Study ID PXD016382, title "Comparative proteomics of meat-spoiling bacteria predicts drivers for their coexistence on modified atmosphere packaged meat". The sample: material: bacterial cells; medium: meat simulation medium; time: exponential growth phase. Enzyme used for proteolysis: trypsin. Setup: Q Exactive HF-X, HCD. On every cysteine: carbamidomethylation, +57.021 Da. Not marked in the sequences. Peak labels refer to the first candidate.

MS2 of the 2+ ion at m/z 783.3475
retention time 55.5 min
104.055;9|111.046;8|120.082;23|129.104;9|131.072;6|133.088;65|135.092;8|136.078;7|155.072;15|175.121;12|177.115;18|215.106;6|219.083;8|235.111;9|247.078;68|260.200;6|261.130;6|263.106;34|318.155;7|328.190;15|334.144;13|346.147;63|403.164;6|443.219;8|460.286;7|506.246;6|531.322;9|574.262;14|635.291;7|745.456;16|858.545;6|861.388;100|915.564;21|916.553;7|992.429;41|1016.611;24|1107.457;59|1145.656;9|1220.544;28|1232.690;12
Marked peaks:
  175.121 y(1) +R
  506.246 y(4) +MAE
  635.291 y(5) +E
  861.388 y(7) +PE
  992.429 y(8) +M
  1107.457 y(9) +D
  1220.544 y(10) +L
  247.078 b(2) +MD
  346.147 b(3) +V
  574.262 b(5) +LD
  219.083 a(2)
  318.155 a(3)
  215.106 internal-DV
  328.190 internal-DVL
  443.219 internal-DVLD
  104.055 imm(M)
Top hit: MDVLDMPEEMAER - very high, 99%
Calculated monoisotopic mass: 1564.6572 Da
Precursor error: +14.9 ppm
Explained intensity: 57%
Protein's organism: Carnobacterium maltaromaticum
Residues the ladder does not order: M1-D2, P7-E8, M10-E12